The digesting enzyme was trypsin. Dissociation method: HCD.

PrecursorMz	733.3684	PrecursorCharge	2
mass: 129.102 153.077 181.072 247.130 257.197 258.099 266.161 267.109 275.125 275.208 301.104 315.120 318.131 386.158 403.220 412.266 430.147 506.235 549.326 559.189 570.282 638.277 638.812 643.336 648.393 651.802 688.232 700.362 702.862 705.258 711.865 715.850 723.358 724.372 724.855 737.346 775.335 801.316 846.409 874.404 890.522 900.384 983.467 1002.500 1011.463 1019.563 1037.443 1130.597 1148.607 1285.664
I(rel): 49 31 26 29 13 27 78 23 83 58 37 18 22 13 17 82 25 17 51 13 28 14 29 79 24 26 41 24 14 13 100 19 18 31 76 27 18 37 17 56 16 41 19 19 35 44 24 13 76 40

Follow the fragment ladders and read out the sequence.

Precursor at m/z 733.3684 and 2+, hence neutral mass 1464.722 Da.

y-ion ladder, read starting at the C-terminus, from H2O plus a proton (19.018):
y2 275.208: +256.190 = perhaps K + K
y3 412.266: +137.058 = H
y4 549.326: +137.060 = H
y5 648.393: +99.067 = V
y7 890.522: +242.129 = a gap consistent with E + L/I, or K + N
y8 1019.563: +129.041 = E
y9 1148.607: +129.044 = E
y10 1285.664: +137.057 = H
Gap between the last y ion and the whole peptide (MH+): 180.07 = H with the terminal +43.01

b ions: N-terminus first, starting mass one proton (1.007):
b1 181.072: +180.065 = H with the terminal +43.01
b2 318.131: +137.059 = H
b 705.258: +387.127 = residues left unassigned

From b 705.258, y 890.522 and the neutral mass: 129.04 = E
From b 705.258, y 648.393 and the neutral mass: 113.09 = L/I

Result: (+43.01)-HHEEELVHH[256.190], incomplete where a mass is shown. I and L are not distinguished.

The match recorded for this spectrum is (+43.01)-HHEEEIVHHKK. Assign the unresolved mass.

256.190 Da is KK, whose residues add up to 256.190.
Peptide mass: 1464.722 Da (calculated).

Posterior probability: 99%
Fragment ions: 275.125 -> HH internal; 412.266 -> y3; 643.336 -> y10^2; 266.161 -> HK internal; 1148.607 -> y9; 724.855 -> precursor-17^2; 275.208 -> y2; 549.326 -> y4; 129.102 -> y1-18; 1019.563 -> y8; 1285.664 -> y10; 153.077 -> a1; 247.130 -> HH-28 internal; 181.072 -> b1; 651.802 -> b10-17^2; 648.393 -> y5; 267.109 -> HE internal; 318.131 -> b2; 403.220 -> HHK internal; 890.522 -> y7; 257.197 -> y2-18; 1130.597 -> y9-18; 705.258 -> b5